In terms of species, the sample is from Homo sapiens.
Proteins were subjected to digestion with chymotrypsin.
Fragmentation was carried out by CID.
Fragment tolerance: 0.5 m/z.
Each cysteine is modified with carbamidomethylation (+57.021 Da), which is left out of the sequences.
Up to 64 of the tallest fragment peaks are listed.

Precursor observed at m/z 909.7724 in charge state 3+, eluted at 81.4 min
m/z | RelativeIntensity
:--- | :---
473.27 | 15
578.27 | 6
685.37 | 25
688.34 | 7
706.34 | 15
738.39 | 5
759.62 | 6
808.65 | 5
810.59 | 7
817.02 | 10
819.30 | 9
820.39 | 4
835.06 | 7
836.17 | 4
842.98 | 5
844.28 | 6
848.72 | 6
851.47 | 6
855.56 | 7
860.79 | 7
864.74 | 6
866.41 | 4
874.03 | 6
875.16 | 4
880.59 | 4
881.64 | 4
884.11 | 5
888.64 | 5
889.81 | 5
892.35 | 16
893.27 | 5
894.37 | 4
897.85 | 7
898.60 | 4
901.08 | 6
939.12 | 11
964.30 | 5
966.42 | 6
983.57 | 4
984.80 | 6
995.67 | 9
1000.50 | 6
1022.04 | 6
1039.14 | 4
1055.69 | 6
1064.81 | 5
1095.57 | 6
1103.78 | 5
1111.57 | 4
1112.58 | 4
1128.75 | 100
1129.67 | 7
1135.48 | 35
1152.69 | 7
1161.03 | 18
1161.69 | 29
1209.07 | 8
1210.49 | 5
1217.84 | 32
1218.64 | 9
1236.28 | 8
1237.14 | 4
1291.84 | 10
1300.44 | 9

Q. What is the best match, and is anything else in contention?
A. KQLENLEQQKYDDEDISEDIKF (prob. 0.99)

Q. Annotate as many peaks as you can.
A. 738.39 -> y6, 759.62 -> b12^2, 817.02 -> b13^2, 851.47 -> y7, 855.56 -> b7, 939.12 -> b15^2, 983.57 -> b8, 995.67 -> b16^2, 1039.14 -> b17^2, 1095.57 -> y9, 1111.57 -> b9, 1161.03 -> b19^2, 1210.49 -> y10, 1217.84 -> b20^2, 1236.28 -> y20^2, 1300.44 -> y21^2

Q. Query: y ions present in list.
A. y6, y7, y9, y10, y20 and y21.